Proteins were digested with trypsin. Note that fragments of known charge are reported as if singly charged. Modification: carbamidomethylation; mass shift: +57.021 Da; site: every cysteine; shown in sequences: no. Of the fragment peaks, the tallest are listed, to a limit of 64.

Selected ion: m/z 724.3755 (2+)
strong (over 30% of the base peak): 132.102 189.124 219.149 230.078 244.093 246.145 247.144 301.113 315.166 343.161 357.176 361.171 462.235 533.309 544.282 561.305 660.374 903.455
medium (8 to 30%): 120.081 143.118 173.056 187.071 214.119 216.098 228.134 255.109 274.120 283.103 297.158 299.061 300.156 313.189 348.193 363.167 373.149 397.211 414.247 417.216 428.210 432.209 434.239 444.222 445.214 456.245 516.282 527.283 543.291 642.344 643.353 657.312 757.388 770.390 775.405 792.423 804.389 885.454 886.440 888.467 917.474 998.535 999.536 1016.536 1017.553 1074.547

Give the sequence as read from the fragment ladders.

The uncharged mass of the precursor at m/z 724.3755 (2+) is 1446.736 Da.

y ladder, read from the C-terminal end, beginning with water plus a proton (19.018):
y1 132.102: +113.084 = L/I
y2 189.124: +57.022 = G
y3 246.145: +57.021 = G
y4 361.171: +115.026 = a gap consistent with D
y5 432.209: +71.038 = A
Final y -> MH+: 1015.53 = a stretch that the mass alone does not identify

From the N-terminus, the b series, with one proton (1.007) as its origin:
b2 247.144: +246.137 = maybe F + V; order not shown
b3 348.193: +101.049 = T
b4 462.235: +114.042 = N
b5 561.305: +99.070 = V
b6 660.374: +99.069 = V
b7 775.405: +115.031 = D
b8 903.455: +128.050 = Q
b9 1016.536: +113.081 = L/I

From these steps alone: [246.137]TNVVDQLA[115.026]GGL. Each L may be isoleucine.

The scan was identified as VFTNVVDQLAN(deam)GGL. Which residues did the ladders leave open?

246.137 Da is VF, whose residues add up to 246.137.
115.026 Da is N(deam), whose residues add up to 115.027.
Whole peptide: calculated 1446.735 Da, measured 1446.736.

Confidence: very high
Explained peaks:
* 561.305 = b5
* 189.124 = y2
* 132.102 = y1
* 462.235 = b4
* 903.455 = b8
* 244.093 = int. DQ
* 544.282 = b5-NH3
* 343.161 = y4-H2O
* 219.149 = a2
* 230.078 = int. N(deam)GG
* 315.166 = int. TNV
* 247.144 = b2
* 357.176 = int. DQL
* 246.145 = y3
* 301.113 = int. AN(deam)GG
* 660.374 = b6
* 533.309 = a5
* 361.171 = y4
* 216.098 = int. TN
* 432.209 = y5
* 173.056 = int. N(deam)G
* 363.167 = int. FTN
* 886.440 = b8-NH3
* 120.081 = imm F
* 434.239 = a4
* 444.222 = b4-H2O
* 214.119 = int. NV
* 1016.536 = b9
* 313.189 = int. NVV
* 543.291 = b5-H2O
* 348.193 = b3
* 300.156 = int. LAN(deam)
* 775.405 = b7
* 885.454 = b8-H2O
* 757.388 = b7-H2O
* 999.536 = b9-H2O isotope
* 456.245 = int. VDQL
* 187.071 = int. AN(deam)
* 445.214 = b4-NH3
* 998.535 = b9-H2O
* 228.134 = y3-H2O
* 297.158 = int. TNV-H2O